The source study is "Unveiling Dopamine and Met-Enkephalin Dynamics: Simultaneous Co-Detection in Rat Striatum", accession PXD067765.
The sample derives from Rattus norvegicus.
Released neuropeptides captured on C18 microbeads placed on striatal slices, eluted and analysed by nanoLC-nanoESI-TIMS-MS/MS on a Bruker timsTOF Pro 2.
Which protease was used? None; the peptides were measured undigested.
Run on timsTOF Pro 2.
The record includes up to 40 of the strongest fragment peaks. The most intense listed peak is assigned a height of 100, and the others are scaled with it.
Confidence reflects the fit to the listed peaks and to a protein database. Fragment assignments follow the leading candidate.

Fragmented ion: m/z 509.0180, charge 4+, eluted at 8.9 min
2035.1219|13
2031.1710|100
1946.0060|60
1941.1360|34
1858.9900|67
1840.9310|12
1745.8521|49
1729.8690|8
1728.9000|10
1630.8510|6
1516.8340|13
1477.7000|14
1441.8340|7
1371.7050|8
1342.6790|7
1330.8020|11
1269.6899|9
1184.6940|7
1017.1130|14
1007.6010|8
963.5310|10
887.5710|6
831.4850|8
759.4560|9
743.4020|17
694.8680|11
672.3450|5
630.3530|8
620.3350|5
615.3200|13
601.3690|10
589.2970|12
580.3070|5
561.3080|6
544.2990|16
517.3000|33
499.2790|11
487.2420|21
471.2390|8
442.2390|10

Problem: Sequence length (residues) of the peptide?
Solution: Residues: 18.

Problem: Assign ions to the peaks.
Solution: 499.2790: y5-H2O, 517.3000: y5, 544.2990: y14³⁺, 580.3070: b10²⁺, 620.3350: y16³⁺, 630.3530: y11²⁺, 694.8680: y12²⁺, 759.4560: y7, 963.5310: b17-H2O²⁺, 1371.7050: y12-NH3, 1516.8340: y13, 1630.8510: y14, 1728.9000: y15-NH3, 1745.8521: y15, 1840.9310: y16-H2O, 1858.9900: y16, 1946.0060: y17

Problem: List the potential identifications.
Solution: SSLDNKEKEKDNKGTRLA (confident)